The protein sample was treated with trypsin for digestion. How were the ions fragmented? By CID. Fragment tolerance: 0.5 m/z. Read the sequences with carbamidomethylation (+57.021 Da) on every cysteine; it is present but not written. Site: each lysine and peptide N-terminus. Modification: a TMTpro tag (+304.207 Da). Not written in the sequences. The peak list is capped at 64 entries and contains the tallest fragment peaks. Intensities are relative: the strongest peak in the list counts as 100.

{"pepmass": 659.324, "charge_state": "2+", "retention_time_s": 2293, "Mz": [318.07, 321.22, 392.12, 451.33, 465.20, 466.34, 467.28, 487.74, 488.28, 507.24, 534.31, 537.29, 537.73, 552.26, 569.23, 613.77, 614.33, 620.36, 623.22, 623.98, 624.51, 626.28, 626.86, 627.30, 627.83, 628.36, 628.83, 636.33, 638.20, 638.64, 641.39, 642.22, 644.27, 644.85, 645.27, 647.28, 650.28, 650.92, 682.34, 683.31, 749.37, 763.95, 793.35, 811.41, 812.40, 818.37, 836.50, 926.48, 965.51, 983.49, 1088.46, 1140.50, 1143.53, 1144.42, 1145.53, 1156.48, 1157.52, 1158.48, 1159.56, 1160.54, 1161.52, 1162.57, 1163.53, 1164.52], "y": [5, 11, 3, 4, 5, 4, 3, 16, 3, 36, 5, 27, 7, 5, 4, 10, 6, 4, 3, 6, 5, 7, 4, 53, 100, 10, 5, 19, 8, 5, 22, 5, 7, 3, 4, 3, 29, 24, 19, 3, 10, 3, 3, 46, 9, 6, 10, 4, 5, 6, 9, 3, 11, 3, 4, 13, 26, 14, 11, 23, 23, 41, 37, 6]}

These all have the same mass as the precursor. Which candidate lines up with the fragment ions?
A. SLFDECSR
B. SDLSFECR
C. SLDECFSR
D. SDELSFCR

D
Matched ions (b and y): 3 for A, 7 for B, 6 for C and 11 for D.

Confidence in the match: almost certain
Interpreted peaks: 569.23 [y(4)]; 682.34 [y(5)]; 811.41 [y(6)]; 926.48 [y(7)]; 392.12 [b(1)]; 507.24 [b(2)]; 636.33 [b(3)]; 749.37 [b(4)]; 836.50 [b(5)]; 983.49 [b(6)]; 1143.53 [b(7)]; 318.07 [y(2)-17]; 465.20 [y(3)-17]; 552.26 [y(4)-17]; 793.35 [y(6)-18]; 818.37 [b(5)-18]; 965.51 [b(6)-18]; 650.28 [precursor-18^2+]; 683.31 [y(5) 13C]; 812.40 [y(6) 13C]; 1144.42 [b(7) 13C]